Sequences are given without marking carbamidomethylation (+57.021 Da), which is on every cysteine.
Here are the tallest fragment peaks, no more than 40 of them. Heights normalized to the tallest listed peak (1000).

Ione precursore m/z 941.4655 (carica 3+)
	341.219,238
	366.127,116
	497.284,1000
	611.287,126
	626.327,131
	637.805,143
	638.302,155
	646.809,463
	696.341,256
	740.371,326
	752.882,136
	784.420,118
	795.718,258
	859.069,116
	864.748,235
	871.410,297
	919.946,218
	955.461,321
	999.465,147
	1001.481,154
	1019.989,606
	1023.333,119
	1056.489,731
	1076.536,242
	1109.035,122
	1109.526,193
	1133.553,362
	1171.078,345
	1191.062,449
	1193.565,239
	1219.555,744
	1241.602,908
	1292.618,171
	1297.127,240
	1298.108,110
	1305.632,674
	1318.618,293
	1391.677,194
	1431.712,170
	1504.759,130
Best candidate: not identified
Observed mass: 2821.375 Da

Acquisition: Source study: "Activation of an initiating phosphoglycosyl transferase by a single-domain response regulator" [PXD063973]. The sample was prepared from Myxococcus xanthus DK 1622. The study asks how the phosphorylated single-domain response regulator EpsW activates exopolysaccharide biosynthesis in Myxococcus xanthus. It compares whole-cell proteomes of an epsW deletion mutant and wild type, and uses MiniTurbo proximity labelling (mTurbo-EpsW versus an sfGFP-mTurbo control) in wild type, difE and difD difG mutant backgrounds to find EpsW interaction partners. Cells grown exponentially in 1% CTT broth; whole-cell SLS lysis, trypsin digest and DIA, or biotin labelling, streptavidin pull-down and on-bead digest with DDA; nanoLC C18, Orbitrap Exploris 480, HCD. The sample: strain: DK1622 background; material: cells. The digest was prepared with trypsin. Tandem mass spectra were obtained on Orbitrap Exploris 480 by means of HCD fragmentation.